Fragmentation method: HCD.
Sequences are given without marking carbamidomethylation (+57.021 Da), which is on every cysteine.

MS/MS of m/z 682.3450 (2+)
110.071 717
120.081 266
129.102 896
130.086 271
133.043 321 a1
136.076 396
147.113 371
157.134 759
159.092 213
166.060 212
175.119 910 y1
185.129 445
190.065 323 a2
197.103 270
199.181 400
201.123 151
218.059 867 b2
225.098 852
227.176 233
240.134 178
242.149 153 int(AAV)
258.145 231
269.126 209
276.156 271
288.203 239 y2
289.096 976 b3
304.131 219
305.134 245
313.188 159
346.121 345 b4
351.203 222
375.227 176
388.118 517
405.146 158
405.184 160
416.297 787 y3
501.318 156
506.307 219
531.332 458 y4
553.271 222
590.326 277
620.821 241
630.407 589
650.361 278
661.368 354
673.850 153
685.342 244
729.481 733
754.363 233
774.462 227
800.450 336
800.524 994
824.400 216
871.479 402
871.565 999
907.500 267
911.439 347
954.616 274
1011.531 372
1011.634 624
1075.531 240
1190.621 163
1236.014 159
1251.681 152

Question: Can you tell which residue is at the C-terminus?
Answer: R, arginine.

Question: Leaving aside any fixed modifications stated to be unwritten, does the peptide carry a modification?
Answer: Yes, oxidation on M5.

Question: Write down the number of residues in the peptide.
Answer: 13 residues long.

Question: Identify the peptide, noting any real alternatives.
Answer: {"CGAGM(+15.99)AAVVDKIR": "confident"}